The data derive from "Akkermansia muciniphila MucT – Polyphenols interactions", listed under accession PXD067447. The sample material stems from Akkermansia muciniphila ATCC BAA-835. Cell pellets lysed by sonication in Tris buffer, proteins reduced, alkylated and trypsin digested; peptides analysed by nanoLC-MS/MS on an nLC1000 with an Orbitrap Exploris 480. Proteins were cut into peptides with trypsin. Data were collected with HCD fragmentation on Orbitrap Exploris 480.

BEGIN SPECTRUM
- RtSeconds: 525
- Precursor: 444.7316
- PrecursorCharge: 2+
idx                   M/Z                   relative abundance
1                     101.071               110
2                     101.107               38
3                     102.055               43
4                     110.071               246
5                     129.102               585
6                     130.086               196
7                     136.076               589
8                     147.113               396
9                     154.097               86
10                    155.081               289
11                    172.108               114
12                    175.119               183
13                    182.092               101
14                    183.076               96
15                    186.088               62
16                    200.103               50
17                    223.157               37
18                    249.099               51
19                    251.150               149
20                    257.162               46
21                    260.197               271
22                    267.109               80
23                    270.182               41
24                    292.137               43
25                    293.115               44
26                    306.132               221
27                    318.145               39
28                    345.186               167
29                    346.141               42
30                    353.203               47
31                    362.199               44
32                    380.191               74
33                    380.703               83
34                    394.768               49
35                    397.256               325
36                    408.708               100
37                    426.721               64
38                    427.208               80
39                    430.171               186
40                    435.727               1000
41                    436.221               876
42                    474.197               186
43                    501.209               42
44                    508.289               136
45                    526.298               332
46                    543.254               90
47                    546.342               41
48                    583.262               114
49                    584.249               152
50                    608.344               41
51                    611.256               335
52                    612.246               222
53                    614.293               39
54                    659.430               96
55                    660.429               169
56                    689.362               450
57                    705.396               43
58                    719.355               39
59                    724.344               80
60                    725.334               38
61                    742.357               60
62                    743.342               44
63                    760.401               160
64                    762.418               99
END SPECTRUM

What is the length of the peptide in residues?
The peptide is 7 residues long.

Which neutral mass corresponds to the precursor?
The m/z less the proton mass (1.00728), all multiplied by 2, is 887.449 Da.

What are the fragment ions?
y1 (147.113) | y2 (260.197) | y3 (397.256) | y4 (526.298) | y5 (689.362) | y5^2 (345.186) | y6 (760.401) | y6^2 (380.703) | b2 (200.103) | b6 (742.357) | y1-H2O (129.102) | y1-NH3 (130.086) | y4-H2O (508.289) | b2-H2O (182.092) | b2-NH3 (183.076) | b3-NH3 (346.141) | b4-H2O (474.197) | b5-H2O (611.256) | b5-NH3 (612.246) | b5-H2O^2 (306.132) | b6-H2O (724.344) | a1 (101.071) | a2 (172.108) | prec-H2O^2 (435.727) | prec-NH3^2 (436.221) | internal-HL-CO (223.157) | internal-EH-H2O (249.099) | internal-HL (251.150) | internal-EH (267.109) | internal-YE (293.115) | internal-EHL (380.191) | internal-YEH (430.171) | internal-AYEH (501.209) | internal-YEHL (543.254) | imm K (101.107) | imm E (102.055) | imm H (110.071) | imm Y (136.076)

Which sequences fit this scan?
QAYEHLK
How sure: 0.99
Competing matches: none

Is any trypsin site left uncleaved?
None were missed.

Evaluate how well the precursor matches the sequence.
theoretical_mz=444.7323; error=-1.7 ppm.

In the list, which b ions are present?
b2 and b6.

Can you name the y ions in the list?
y1, y2, y3, y4, y5 and y6.